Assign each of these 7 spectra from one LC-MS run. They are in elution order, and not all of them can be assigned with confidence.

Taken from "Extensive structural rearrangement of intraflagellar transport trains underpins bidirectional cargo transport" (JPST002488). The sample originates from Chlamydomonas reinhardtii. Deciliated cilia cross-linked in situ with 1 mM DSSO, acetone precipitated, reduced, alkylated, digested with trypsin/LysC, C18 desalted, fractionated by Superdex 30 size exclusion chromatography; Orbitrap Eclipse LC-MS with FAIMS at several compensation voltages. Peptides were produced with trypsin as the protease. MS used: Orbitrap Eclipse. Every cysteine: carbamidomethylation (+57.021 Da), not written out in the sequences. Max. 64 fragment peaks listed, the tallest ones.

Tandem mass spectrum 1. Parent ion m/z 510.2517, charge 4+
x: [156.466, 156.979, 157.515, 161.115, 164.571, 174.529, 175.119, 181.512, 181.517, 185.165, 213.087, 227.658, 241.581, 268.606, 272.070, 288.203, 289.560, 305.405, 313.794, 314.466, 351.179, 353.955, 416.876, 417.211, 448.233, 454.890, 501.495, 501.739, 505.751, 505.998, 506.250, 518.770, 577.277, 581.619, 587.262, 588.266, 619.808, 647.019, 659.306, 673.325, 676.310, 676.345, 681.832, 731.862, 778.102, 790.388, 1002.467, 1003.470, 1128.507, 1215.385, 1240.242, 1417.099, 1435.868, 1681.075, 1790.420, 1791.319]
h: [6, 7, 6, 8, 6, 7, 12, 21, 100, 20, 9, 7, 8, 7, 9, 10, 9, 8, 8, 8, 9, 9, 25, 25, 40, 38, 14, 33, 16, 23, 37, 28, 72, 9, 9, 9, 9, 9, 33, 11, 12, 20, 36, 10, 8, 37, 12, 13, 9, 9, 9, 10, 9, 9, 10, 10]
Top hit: YKQIHTQHPDNVECLR, probability 0.90
Mods: only the fixed ones
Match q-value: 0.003
Residues the ladder does not order: Y1-H8, P9-D10
Matched peaks:
| m/z | ion |
|---|---|
| 175.119 | y1 |
| 288.203 | y2 |
| 448.233 | y3 |
| 577.277 | y4 |
| 676.345 | y5 |
| 790.388 | y6 |
| 1002.467 | y8 |
| 501.739 | y8²⁺ |
| 518.770 | b8²⁺ |
| 416.876 | b10³⁺ |
| 681.832 | b11²⁺ |
| 454.890 | b11³⁺ |
| 676.310 | y11-NH3²⁺ |
| 673.325 | b11-NH3²⁺ |
| 505.751 | prec-H2O⁴⁺ |
| 505.998 | prec-NH3⁴⁺ |
| 213.087 | internal PD |
| 417.211 | b10³⁺ M+1 |
| 506.250 | prec-NH3⁴⁺ M+1 |
| 1003.470 | y8 M+1 |

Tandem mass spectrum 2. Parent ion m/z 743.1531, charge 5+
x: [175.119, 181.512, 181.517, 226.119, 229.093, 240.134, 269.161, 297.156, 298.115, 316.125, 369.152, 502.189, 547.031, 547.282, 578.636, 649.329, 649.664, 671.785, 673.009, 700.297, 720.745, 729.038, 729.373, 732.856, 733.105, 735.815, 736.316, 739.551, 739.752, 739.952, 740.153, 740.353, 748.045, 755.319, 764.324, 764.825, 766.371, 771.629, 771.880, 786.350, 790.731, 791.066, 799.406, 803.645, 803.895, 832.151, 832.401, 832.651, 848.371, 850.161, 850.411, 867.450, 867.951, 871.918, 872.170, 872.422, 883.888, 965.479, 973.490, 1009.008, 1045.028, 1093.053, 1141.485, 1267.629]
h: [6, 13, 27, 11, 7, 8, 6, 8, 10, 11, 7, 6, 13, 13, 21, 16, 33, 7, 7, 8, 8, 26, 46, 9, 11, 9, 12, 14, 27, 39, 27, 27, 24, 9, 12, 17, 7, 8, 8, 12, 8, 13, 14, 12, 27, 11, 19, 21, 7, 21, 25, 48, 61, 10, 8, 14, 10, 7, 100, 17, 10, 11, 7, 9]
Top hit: GGGGSADGARPSEGGEGAGPAAPDPNRVPEELGSTHLER, probability 0.90
Mods: none
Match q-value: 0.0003
From protein: Cilia- and flagella-associated protein 46 (CFAP46, A8ICS9)
Residues the ladder does not order: A6-D7, G8-R10, P11-E16, P20-A21, P23-D24, P25-V28, P29-L32, G33-E38
Matched peaks:
| m/z | ion |
|---|---|
| 175.119 | y1 |
| 799.406 | y7 |
| 1267.629 | y11 |
| 867.450 | y15²⁺ |
| 578.636 | y15³⁺ |
| 973.490 | y17²⁺ |
| 649.329 | y17³⁺ |
| 1009.008 | y18²⁺ |
| 673.009 | y18³⁺ |
| 1093.053 | y20²⁺ |
| 729.038 | y20³⁺ |
| 748.045 | y21³⁺ |
| 790.731 | y23³⁺ |
| 229.093 | b4 |
| 316.125 | b5 |
| 502.189 | b7 |
| 786.350 | b10 |
| 671.785 | b16²⁺ |
| 700.297 | b17²⁺ |
| 735.815 | b18²⁺ |
| 764.324 | b19²⁺ |
| 848.371 | b21²⁺ |
| 883.888 | b22²⁺ |
| 298.115 | b5-H2O |
| 369.152 | b6-H2O |
| 755.319 | b19-H2O²⁺ |
| 739.551 | prec-H2O⁵⁺ |
| 739.752 | prec-NH3⁵⁺ |
| 226.119 | internal AGP |
| 240.134 | internal PAA |
| 297.156 | internal AGPA |
| 649.664 | y17³⁺ M+1 |
| 729.373 | y20³⁺ M+1 |
| 736.316 | b18²⁺ M+1 |
| 739.952 | prec-NH3⁵⁺ M+1 |
| 740.153 | prec-NH3⁵⁺ M+2 |
| 740.353 | prec-NH3⁵⁺ M+3 |
| 764.825 | b19²⁺ M+1 |
| 791.066 | y23³⁺ M+1 |
| 867.951 | y15²⁺ M+1 |

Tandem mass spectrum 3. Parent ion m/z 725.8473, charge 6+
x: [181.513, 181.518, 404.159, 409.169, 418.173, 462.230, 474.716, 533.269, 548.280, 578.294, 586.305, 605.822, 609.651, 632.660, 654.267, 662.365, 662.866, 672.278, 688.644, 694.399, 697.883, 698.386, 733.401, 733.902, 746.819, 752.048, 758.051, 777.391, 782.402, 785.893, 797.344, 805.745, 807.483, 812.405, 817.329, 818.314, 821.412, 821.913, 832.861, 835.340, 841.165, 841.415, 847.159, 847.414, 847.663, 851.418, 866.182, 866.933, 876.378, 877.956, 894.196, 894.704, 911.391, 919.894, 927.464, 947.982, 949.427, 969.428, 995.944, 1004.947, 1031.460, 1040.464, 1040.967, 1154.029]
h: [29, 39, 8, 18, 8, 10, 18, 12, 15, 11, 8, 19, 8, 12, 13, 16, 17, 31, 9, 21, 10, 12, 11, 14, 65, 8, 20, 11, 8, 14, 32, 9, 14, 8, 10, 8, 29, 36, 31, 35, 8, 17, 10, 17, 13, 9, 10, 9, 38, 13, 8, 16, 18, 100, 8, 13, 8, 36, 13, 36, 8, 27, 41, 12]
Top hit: QCPANTYLPLRGQAAIASMNLAAVSSATPCRPCEDGTWSK, probability 0.90
Mods: only the fixed ones
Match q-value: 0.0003
From protein: Tyrosine-protein kinase ephrin type A/B receptor-like domain-containing protein (CHLRE_16g650600v5, A8J9H7)
Residues the ladder does not order: Q1-T6, L8-A14, A17-M19, N20-L21, P29-D35, G36-K40
Matched peaks:
| m/z | ion |
|---|---|
| 578.294 | y5 |
| 746.819 | y12²⁺ |
| 797.344 | y13²⁺ |
| 832.861 | y14²⁺ |
| 876.378 | y15²⁺ |
| 919.894 | y16²⁺ |
| 969.428 | y17²⁺ |
| 1004.947 | y18²⁺ |
| 1040.464 | y19²⁺ |
| 1154.029 | y21²⁺ |
| 672.278 | b6 |
| 835.340 | b7 |
| 785.893 | b14²⁺ |
| 821.412 | b15²⁺ |
| 877.956 | b16²⁺ |
| 995.944 | y18-H2O²⁺ |
| 1031.460 | y19-H2O²⁺ |
| 654.267 | b6-H2O |
| 817.329 | b7-H2O |
| 818.314 | b7-NH3 |
| 812.405 | b15-H2O²⁺ |
| 947.982 | b18-H2O²⁺ |
| 404.159 | internal ASMN |
| 821.913 | b15²⁺ M+1 |
| 1040.967 | y19²⁺ M+1 |

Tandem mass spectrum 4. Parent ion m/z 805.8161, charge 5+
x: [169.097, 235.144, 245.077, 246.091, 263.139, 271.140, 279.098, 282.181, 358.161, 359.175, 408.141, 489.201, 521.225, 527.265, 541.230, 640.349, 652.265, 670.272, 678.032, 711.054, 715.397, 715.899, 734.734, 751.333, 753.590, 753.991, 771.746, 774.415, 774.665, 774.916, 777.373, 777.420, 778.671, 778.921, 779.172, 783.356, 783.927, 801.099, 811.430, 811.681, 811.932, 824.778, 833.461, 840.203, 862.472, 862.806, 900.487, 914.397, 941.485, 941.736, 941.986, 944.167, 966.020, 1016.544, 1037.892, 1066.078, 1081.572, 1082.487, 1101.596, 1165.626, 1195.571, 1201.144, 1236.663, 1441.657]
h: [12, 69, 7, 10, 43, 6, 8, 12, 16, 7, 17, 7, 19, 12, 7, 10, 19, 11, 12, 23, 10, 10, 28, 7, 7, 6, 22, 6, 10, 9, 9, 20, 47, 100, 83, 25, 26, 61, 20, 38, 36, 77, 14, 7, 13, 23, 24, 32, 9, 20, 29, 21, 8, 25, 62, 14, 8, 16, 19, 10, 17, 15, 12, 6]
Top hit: YVYDELMPAIMNLAAQAVTQHVHGSGALLQQTGSVRR, probability 0.99
Mods: none
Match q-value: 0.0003
From protein: Flagellar associated protein (CHLRE_14g614850v5, A0A2K3CXH6)
Residues the ladder does not order: Y1-V2, Y3-D4, P8-A9, Q20-H21, G24-R37
Matched peaks:
| m/z | ion |
|---|---|
| 715.397 | y14²⁺ |
| 783.927 | y15²⁺ |
| 833.461 | y16²⁺ |
| 966.020 | y18²⁺ |
| 1016.544 | y19²⁺ |
| 678.032 | y19³⁺ |
| 1066.078 | y20²⁺ |
| 711.054 | y20³⁺ |
| 1101.596 | y21²⁺ |
| 734.734 | y21³⁺ |
| 1165.626 | y22²⁺ |
| 777.420 | y22³⁺ |
| 1201.144 | y23²⁺ |
| 801.099 | y23³⁺ |
| 1236.663 | y24²⁺ |
| 824.778 | y24³⁺ |
| 862.472 | y25³⁺ |
| 900.487 | y26³⁺ |
| 944.167 | y27³⁺ |
| 1037.892 | y30³⁺ |
| 1081.572 | y31³⁺ |
| 263.139 | b2 |
| 541.230 | b4 |
| 670.272 | b5 |
| 783.356 | b6 |
| 914.397 | b7 |
| 1082.487 | b9 |
| 1195.571 | b10 |
| 774.916 | y15-H2O²⁺ |
| 652.265 | b5-H2O |
| 235.144 | a2 |
| 169.097 | internal PA |
| 245.077 | internal DE |
| 246.091 | internal MN |
| 271.140 | internal AAQ |
| 279.098 | internal YD |
| 282.181 | internal PAI |
| 358.161 | internal DEL |
| 359.175 | internal IMN |
| 408.141 | internal YDE |
| 489.201 | internal DELM |
| 521.225 | internal YDEL |
| 527.265 | internal PAIMN |
| 640.349 | internal PAIMNL |
| 715.899 | y14²⁺ M+1 |
| 862.806 | y25³⁺ M+1 |

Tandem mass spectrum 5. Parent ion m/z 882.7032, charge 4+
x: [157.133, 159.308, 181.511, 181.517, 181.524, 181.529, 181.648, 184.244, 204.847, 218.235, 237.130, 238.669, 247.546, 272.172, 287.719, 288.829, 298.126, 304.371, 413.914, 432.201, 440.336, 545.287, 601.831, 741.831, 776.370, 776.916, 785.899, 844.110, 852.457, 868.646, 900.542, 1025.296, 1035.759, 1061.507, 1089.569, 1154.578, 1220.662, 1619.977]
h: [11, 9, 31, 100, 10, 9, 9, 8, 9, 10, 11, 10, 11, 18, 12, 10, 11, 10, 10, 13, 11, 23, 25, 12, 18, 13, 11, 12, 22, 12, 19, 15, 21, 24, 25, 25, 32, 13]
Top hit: RPDGVLDVPASLPYASTTDVVSLLDGLTAATCPR, probability 0.60
Matched peaks:
| m/z | ion |
|---|---|
| 272.172 | y2 |
| 432.201 | y3 |
| 776.370 | y7 |
| 1061.507 | y10 |
| 1154.578 | y22²⁺ |
| 852.457 | b8 |
| 1220.662 | b12 |
| 1089.569 | b11-H2O |
| 545.287 | b11-H2O²⁺ |
| 601.831 | b12-H2O²⁺ |

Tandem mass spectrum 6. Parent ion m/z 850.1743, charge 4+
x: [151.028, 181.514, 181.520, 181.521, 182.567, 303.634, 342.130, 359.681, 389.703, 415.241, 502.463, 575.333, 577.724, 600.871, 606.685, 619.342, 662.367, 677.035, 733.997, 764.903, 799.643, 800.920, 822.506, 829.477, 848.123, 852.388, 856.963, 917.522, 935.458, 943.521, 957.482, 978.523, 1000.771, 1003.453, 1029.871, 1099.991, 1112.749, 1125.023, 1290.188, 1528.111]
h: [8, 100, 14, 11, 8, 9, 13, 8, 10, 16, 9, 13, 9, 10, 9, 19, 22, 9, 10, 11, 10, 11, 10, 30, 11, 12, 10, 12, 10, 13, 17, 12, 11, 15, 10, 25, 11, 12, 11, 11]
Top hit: [Acetyl]-MDPGKGFIDPEDVLELAKEAEQGGPLTITER, probability 0.60
Matched peaks:
| m/z | ion |
|---|---|
| 619.342 | y5 |
| 829.477 | y7 |
| 415.241 | y7²⁺ |
| 943.521 | y9 |
| 764.903 | y14²⁺ |
| 856.963 | y16²⁺ |
| 1003.453 | b9 |
| 935.458 | b17²⁺ |
| 342.130 | internal DPE |

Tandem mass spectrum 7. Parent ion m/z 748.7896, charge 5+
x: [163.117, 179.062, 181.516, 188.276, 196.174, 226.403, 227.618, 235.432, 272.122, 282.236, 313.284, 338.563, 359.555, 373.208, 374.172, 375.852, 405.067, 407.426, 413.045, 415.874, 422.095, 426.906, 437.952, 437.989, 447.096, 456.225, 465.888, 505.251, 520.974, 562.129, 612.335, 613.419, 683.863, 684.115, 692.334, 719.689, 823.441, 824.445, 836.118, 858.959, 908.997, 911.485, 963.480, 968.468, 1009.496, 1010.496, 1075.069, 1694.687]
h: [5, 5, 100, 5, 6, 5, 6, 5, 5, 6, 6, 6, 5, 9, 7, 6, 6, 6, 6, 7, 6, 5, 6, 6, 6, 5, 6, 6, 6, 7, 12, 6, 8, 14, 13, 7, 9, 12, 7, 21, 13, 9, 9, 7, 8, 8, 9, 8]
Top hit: DTTTPKHDIPEFLVGCLVAFLYHLTMKPAAPEK, probability 0.60
Matched peaks:
| m/z | ion |
|---|---|
| 373.208 | y3 |
| 612.335 | y6 |
| 823.441 | y14²⁺ |
| 858.959 | y15²⁺ |
| 1009.496 | b9 |
| 505.251 | b9²⁺ |
| 1010.496 | b9 M+1 |